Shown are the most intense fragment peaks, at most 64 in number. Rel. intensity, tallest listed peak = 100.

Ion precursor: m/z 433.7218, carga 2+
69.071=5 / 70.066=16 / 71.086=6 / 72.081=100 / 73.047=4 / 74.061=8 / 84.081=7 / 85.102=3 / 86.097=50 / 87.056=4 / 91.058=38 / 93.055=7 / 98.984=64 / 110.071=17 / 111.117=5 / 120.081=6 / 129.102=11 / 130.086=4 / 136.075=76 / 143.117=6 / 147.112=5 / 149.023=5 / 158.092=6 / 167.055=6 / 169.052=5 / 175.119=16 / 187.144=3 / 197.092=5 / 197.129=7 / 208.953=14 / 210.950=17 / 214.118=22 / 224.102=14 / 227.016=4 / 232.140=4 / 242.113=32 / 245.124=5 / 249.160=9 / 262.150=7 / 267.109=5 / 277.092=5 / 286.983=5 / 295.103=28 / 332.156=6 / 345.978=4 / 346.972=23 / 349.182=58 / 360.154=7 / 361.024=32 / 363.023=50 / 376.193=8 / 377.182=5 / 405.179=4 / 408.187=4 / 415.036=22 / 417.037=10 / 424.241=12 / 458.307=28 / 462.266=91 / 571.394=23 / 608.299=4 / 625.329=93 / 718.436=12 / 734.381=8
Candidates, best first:
1. [Formyl]-NVYLSSR [0.85]
Explained intensity: 51%
Order not shown by the fragments: N1-V2
Peak identities:
72.081 → immonium V
86.097 → immonium L/I
87.056 → immonium N
136.075 → immonium Y
158.092 → y1-NH3
175.119 → y1
214.118 → a2
224.102 → b2-H2O
242.113 → b2
245.124 → y2-NH3
262.150 → y2
332.156 → y3-NH3
349.182 → y3
377.182 → a3
405.179 → b3
462.266 → y4
608.299 → y5-NH3
625.329 → y5

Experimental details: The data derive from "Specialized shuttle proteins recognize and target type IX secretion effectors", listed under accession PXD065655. organism=Flavobacterium johnsoniae. The sample: strain: CJ1827 (streptomycin-resistant derivative of ATCC 17061); material: cell lysate; medium: Casitone Yeast Extract (CYE); extract: anti-GFP co-immunoprecipitation after DSSO cross-linking. The protease used was trypsin. Analysis was carried out on Q Exactive Plus. Fragment peaks have been charge-reduced to 1+ wherever their charge could be determined.